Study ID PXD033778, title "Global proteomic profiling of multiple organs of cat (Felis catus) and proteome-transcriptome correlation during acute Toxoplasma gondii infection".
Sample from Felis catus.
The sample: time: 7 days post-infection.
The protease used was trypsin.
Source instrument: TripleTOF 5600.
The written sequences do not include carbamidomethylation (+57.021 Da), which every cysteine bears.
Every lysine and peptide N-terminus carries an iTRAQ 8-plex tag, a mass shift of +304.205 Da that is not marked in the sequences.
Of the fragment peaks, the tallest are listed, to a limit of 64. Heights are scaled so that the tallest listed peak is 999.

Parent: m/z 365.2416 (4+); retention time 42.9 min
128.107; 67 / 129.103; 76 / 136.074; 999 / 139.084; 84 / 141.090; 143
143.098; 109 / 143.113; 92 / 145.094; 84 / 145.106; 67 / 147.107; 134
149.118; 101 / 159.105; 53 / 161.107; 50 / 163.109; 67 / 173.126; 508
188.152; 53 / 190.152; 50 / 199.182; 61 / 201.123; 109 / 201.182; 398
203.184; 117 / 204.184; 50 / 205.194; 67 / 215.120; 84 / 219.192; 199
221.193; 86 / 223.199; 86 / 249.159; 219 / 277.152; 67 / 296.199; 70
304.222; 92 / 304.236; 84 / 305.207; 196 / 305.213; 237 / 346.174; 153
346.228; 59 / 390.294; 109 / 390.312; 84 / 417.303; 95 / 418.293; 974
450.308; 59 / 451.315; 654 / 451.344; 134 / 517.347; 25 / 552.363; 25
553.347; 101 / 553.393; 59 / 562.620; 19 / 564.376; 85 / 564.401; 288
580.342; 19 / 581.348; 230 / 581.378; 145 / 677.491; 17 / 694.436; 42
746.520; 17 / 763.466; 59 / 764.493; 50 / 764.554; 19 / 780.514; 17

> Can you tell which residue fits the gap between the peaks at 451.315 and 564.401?
Gap of 113.086 observed, consistent with residue mass 113.084 for leucine or isoleucine (L/I).

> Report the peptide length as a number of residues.
Number of residues: 7.

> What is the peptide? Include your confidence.
#1 IYISLLK - 98%

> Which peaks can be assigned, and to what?
* 136.074 = imm Y
* 390.294 = a1
* 418.293 = b1
* 451.315 = y1
* 564.401 = y2
* 581.348 = b2
* 677.491 = y3
* 694.436 = b3
* 763.466 = b4-H2O

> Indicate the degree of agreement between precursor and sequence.
Theoretical m/z 365.2442; mass error -7.2 ppm.

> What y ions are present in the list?
y1, y2 and y3.

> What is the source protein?
Catenin delta 1 (CTNND1, A0ABI8A0H2), residues 667 to 673.